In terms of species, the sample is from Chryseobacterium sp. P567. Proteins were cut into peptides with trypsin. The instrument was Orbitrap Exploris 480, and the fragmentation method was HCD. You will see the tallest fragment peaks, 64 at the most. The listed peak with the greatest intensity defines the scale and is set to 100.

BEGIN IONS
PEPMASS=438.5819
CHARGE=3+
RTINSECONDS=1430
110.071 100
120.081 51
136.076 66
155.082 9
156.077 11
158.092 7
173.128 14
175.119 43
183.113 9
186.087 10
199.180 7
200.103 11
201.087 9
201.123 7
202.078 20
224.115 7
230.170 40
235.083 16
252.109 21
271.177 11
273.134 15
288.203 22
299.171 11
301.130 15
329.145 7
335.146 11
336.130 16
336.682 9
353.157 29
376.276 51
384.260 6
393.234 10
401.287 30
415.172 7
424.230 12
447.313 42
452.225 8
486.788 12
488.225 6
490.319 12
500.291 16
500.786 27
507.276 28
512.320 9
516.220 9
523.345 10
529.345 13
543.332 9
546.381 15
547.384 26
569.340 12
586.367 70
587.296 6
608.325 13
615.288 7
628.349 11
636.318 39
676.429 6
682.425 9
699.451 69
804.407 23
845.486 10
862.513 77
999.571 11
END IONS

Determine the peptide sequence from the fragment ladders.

In neutral form, the 3+ precursor at m/z 438.5819 has a mass of 1312.724 Da.

y ladder as read from the C-terminus, with water plus a proton (19.018) as the base:
y1 175.119: +156.101 = R
y2 288.203: +113.084 = L/I
y3 401.287: +113.084 = L/I
y4 529.345: +128.058 = Q
y5 586.367: +57.022 = G
y6 699.451: +113.084 = L/I
y7 862.513: +163.062 = Y
y8 999.571: +137.058 = H
From the end of the y ladder to the whole peptide (MH+): 314.16 = an unresolved gap

b series from the N-terminal end, starting value H+ (1.007):
b2 201.123: +200.116 = possibly L/I + S, or T + V (order not shown)
b4 452.225: +251.102 = possibly H + N (order not shown)
b5 615.288: +163.063 = Y

The complement of y 999.571 lies 114.04 from b 201.123: N

What the steps support is <200.116>NHYLGQLLR; they leave the rest open. Mass does not tell L from I, so L stands for either.

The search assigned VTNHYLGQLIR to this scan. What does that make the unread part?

200.116 = VT (calculated 200.116)
Calculated mass 1312.725 Da; observed 1312.724 Da.

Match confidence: very strong, 99%
Ions assigned: 110.071 [immonium H]; 862.513 [y7]; 586.367 [y5]; 699.451 [y6]; 136.076 [immonium Y]; 175.119 [y1]; 401.287 [y3]; 353.157 [int TNH]; 288.203 [y2]; 252.109 [int NH]; 500.291 [y8^2]; 301.130 [int HY]; 273.134 [int HY-CO]; 173.128 [a2]; 529.345 [y4]; 424.230 [a4]; 569.340 [y5-NH3]; 335.146 [int TNH-H2O]; 299.171 [int LGQ]; 999.571 [y8]; 271.177 [y2-NH3]; 186.087 [int GQ]; 845.486 [y7-NH3]; 682.425 [y6-NH3]; 512.320 [y4-NH3]; 183.113 [b2-H2O]; 516.220 [int TNHY]; 452.225 [b4]; 201.123 [b2]; 158.092 [y1-NH3]; 224.115 [int NH-CO]; 415.172 [int NHY]; 615.288 [b5]; 384.260 [y3-NH3]; 587.296 [a5]